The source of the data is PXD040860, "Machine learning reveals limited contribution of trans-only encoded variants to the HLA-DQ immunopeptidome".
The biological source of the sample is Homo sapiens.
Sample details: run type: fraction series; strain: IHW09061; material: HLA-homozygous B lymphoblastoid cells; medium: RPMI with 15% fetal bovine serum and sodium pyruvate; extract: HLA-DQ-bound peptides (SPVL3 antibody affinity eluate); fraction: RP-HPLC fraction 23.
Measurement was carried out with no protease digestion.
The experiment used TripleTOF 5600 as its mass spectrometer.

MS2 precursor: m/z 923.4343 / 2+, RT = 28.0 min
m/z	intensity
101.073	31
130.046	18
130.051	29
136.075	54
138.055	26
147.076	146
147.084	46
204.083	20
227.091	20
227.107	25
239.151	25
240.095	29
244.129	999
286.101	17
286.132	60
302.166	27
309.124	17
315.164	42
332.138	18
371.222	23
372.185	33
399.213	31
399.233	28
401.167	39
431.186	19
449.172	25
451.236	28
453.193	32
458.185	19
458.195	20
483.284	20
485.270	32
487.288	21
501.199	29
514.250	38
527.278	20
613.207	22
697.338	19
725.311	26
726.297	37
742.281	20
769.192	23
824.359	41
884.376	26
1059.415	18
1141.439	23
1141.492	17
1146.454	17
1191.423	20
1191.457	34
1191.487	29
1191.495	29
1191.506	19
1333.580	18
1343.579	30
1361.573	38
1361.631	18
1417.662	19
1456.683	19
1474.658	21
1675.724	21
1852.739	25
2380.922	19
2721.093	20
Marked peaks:
  147.08 y1
  244.13 y2
  315.16 y3
  372.19 y4
  485.27 y5
  1675.72 y16
  514.25 b5
  1191.49 b11
  1361.57 b13
  1474.66 b14
  130.05 y1-NH3
  227.11 y2-NH3
  725.31 b7-H2O
  726.30 b7-NH3
  1059.42 b10-NH3
  1343.58 b13-H2O
  1333.58 a13
  401.17 int GDID
  458.19 int DIDN
Potential peptides: {"LGDIDNDGFEDVAIGAPQ": "highly likely, 90%"}
Formula: C79H120N20O31 | Mass error: +6.1 ppm | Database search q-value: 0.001 | Protein's organism: Homo sapiens | Precursor neutral mass: 1844.854 Da | Order taken from the database: L1-G2, D3-D5, N6-D11, V12-A13